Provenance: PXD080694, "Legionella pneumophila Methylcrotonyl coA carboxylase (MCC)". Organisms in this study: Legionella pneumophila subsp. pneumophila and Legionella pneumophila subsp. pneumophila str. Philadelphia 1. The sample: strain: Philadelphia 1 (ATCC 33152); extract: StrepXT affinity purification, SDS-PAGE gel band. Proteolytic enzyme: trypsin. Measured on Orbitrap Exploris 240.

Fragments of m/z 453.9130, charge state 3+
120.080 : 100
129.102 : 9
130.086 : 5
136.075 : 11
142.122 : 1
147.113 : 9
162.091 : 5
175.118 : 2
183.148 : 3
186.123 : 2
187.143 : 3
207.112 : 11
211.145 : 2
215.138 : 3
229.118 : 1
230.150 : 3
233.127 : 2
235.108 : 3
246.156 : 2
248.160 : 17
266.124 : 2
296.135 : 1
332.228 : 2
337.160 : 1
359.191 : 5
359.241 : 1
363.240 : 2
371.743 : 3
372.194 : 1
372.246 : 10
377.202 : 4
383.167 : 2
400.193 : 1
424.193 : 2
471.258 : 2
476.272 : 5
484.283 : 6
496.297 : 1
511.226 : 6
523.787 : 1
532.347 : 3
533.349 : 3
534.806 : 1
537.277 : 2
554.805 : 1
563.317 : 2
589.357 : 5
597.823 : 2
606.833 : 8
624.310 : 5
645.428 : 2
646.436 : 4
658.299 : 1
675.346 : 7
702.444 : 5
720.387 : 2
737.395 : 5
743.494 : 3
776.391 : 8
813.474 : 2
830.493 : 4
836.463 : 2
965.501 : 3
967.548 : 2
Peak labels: 120.080 [imm F], 248.160 [y2], 207.112 [a2], 129.102 [y1-H2O], 147.113 [y1], 606.833 [y11(2+)], 484.283 [y8(2+)], 130.086 [y1-NH3], 476.272 [y4], 589.357 [y5], 359.191 [y3-H2O], 702.444 [y6], 377.202 [y3], 830.493 [y7], 230.150 [y2-H2O], 235.108 [b2], 424.193 [int. GTHQ], 266.124 [int. HQ], 813.474 [y7-NH3], 383.167 [int. SGTH], 597.823 [y11-H2O(2+)], 563.317 [y10(2+)], 967.548 [y8], 229.118 [int. VE], 296.135 [int. GTH], 658.299 [b6], 554.805 [y10-NH3(2+)], 534.806 [y9(2+)]
Hits:
1) FSGTHQILVETK - 0.50
2) FSGTHQIIVETK - 0.50